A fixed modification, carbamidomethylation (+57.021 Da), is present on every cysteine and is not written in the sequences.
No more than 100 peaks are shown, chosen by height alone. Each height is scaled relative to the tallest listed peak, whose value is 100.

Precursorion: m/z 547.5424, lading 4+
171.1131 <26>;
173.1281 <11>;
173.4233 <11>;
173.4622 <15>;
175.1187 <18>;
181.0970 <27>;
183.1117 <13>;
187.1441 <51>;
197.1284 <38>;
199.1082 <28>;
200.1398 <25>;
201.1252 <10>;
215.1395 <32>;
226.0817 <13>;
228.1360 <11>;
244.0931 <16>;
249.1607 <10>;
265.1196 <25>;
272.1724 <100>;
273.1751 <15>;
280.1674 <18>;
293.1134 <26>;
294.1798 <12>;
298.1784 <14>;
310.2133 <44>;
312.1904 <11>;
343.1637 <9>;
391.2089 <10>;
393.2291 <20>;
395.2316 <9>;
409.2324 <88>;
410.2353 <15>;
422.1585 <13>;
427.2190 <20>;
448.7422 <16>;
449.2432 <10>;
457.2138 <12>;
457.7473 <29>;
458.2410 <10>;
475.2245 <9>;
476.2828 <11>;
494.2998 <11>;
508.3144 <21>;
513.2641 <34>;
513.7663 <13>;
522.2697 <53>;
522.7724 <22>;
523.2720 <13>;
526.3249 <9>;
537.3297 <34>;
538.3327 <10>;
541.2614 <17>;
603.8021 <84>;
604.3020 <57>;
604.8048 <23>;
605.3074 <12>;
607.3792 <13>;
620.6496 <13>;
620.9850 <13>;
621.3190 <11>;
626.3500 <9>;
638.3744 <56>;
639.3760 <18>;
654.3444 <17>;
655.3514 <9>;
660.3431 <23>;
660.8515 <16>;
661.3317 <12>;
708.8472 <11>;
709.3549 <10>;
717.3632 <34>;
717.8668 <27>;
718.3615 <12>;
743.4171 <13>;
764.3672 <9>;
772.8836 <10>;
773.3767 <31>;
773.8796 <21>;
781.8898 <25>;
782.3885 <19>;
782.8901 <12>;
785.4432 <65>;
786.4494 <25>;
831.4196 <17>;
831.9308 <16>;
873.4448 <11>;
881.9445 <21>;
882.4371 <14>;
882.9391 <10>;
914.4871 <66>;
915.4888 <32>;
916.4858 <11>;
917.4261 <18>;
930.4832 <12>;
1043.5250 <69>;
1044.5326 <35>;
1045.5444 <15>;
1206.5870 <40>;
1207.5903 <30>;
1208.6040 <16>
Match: LTLPTVENLYEEFTKHPR - confident
Molecular formula: C100H155N25O30
Precursor mass error: +1.5 ppm
Backbone bonds with an ion: 16 of 17
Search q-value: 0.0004
Order not shown by the fragments: L1-T2
Fragment matches: 171.1131 [int. PT-CO] | 173.1281 [int. TV-CO] | 175.1187 [y1] | 181.0970 [int. PT-H2O] | 183.1117 [int. TV-H2O] | 187.1441 [a2] | 197.1284 [b2-H2O] | 199.1082 [int. PT] | 200.1398 [int. NL-CO] | 201.1252 [int. TV] | 215.1395 [b2] | 226.0817 [int. EN-H2O] | 228.1360 [int. NL] | 244.0931 [int. EN] | 265.1196 [int. YE-CO] | 272.1724 [y2] | 273.1751 [y2 isotope] | 280.1674 [int. PTV-H2O] | 293.1134 [int. YE] | 294.1798 [int. TLP-H2O] | 298.1784 [int. PTV] | 310.2133 [b3-H2O] | 312.1904 [int. TLP] | 343.1637 [int. VEN] | 393.2291 [y6^2] | 409.2324 [y3] | 410.2353 [y3 isotope] | 422.1585 [int. YEE] | 427.2190 [int. PTVE] | 448.7422 [y7-H2O^2] | 449.2432 [y7-H2O^2 isotope] | 457.7473 [y7^2] | 508.3144 [b5-H2O] | 513.2641 [y8-H2O^2] | 513.7663 [y8-H2O^2 isotope] | 522.2697 [y8^2] | 522.7724 [y8^2 isotope] | 523.2720 [y8^2 2nd isotope] | 526.3249 [b5] | 537.3297 [y4] | 538.3327 [y4 isotope] | 541.2614 [int. PTVEN] | 603.8021 [y9^2] | 604.3020 [y9^2 isotope] | 604.8048 [y9^2 2nd isotope] | 605.3074 [y9^2 3rd isotope] | 607.3792 [b6-H2O] | 620.6496 [y15^3] | 620.9850 [y15^3 isotope] | 621.3190 [y15^3 2nd isotope] | 638.3744 [y5] | 639.3760 [y5 isotope] | 654.3444 [int. PTVENL] | 655.3514 [int. PTVENL isotope] | 660.3431 [y10^2] | 708.8472 [y11-NH3^2] | 709.3549 [y11-NH3^2 isotope] | 717.3632 [y11^2] | 717.8668 [y11^2 isotope] | 772.8836 [y12-H2O^2] | 773.3767 [y12-NH3^2] | 773.8796 [y12-NH3^2 isotope] | 781.8898 [y12^2] | 782.3885 [y12^2 isotope] | 782.8901 [y12^2 2nd isotope] | 785.4432 [y6] | 786.4494 [y6 isotope] | 831.4196 [y13^2] | 881.9445 [y14^2] | 914.4871 [y7] | 915.4888 [y7 isotope] | 916.4858 [y7 2nd isotope] | 1043.5250 [y8] | 1044.5326 [y8 isotope] | 1045.5444 [y8 2nd isotope] | 1206.5870 [y9] | 1207.5903 [y9 isotope] | 1208.6040 [y9 2nd isotope]

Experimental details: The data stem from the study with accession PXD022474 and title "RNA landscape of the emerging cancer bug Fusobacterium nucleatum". The sample is from Fusobacterium nucleatum subsp. nucleatum ATCC 23726. The sample: strain: ATCC 23726. Protease used: trypsin. The mass spectrometer used was Orbitrap Fusion, with HCD as the fragmentation method.